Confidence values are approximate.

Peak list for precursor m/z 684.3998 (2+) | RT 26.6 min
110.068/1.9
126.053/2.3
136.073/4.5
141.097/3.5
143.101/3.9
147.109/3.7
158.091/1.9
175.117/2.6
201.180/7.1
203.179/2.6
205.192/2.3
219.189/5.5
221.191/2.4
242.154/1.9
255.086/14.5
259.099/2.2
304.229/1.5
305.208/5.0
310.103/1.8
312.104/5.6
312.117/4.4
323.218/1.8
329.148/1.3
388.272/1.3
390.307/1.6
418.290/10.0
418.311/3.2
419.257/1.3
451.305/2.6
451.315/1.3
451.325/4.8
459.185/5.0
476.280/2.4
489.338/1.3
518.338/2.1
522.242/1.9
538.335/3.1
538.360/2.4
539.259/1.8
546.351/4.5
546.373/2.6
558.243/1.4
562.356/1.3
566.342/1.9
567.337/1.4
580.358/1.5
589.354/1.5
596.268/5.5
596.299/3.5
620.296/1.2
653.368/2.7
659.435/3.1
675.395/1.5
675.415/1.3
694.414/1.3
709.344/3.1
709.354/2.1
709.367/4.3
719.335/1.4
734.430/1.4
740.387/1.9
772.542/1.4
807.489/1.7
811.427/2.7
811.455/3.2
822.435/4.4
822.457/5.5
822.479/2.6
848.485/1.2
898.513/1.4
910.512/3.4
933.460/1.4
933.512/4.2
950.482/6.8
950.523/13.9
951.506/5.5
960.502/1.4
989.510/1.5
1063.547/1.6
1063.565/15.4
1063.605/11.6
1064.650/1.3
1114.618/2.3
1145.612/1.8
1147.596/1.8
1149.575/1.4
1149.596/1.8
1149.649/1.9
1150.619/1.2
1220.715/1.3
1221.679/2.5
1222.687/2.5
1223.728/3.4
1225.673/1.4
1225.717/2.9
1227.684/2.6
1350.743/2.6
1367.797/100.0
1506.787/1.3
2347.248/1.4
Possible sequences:
* [+304.2054]-IQIIGSYGGR (90%)
Modified residues: an iTRAQ 8-plex tag on the N-terminus
Calculated mass: 1366.7876 Da
Mass error: -1.8 ppm
Share of listed intensity explained: 17%
Observed mass: 1366.785 Da
Matched peaks: 136.07 = Imm-Y | 158.09 = y1-NH3+ | 175.12 = y1+ | 305.21 = intact tag | 390.31 = a1+ | 418.29 = b1+ | 539.26 = y5+ | 546.35 = b2+ | 596.27 = y6+ | 659.44 = b3+ | 675.40 = prec-H2O++ | 709.37 = y7+ | 822.46 = y8+ | 933.46 = y9-NH3+ | 950.52 = y9+

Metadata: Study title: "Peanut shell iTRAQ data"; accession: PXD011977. Organism: Arachis hypogaea. iTRAQ-labelled peptides pooled, fractionated by high-pH (pH 9.8) reversed-phase HPLC on a Prominence system, fractions analysed on a TripleTOF 5600. The sample: run type: fraction series; material: shell; extract: high-pH reversed-phase peptide fraction; itraq channels: mixed treatment conditions. Protease for the digest: trypsin. Data acquired on TripleTOF 5600.